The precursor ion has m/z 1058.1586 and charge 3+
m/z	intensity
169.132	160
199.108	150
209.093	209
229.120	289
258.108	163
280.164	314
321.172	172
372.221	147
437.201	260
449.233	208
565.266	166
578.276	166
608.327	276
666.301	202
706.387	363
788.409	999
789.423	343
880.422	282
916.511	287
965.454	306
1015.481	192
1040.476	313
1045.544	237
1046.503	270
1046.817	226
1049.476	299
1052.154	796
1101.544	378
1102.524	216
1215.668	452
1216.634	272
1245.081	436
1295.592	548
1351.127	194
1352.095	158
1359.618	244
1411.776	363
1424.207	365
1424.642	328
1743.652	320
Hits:
- EPVEQTGDDERTDC(+57.02)EPVGLEKPIEQSSK (very likely, 90%)
Mods: carbamidomethylation on C14 | Chemical formula: C130H210N36O54S | Bond coverage: 12 of 27 | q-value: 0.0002 | Neutral mass: 3171.454 Da | Order not shown by the fragments: E1-E4, G7-D9, E10-E15, P16-V17, G18-L19, P22-I23, S26-K28
Assigned peaks:
169.132	160	none
199.108	150	a2
209.093	209	b2-H2O
229.120	289	none
258.108	163	int(EQ)
280.164	314	none
321.172	172	y3
372.221	147	none
437.201	260	b4-H2O
449.233	208	y4
565.266	166	b5-H2O
578.276	166	y5
608.327	276	y11²⁺
666.301	202	b6-H2O
706.387	363	y13²⁺
788.409	999	y7
789.423	343	none
880.422	282	none
916.511	287	y8
965.454	306	none
1015.481	192	none
1040.476	313	none
1045.544	237	y9
1046.503	270	none
1046.817	226	none
1049.476	299	none
1052.154	796	precursor-H2O³⁺
1101.544	378	y19²⁺
1102.524	216	none
1215.668	452	y11
1216.634	272	none
1245.081	436	y22²⁺
1295.592	548	y23²⁺
1351.127	194	y24-NH3²⁺
1352.095	158	none
1359.618	244	y24²⁺
1411.776	363	y13
1424.207	365	none
1424.642	328	none
1743.652	320	b15-H2O

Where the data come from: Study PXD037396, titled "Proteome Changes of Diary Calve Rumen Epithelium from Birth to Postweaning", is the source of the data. Organism: Bos taurus. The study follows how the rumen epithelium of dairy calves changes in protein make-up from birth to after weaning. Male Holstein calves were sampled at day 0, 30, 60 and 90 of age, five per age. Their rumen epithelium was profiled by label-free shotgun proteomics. Recorded for this sample: strain: Holstein; material: rumen epithelium. Peptides were generated by digestion with trypsin. Note that the data were acquired on Q Exactive HF with HCD fragmentation.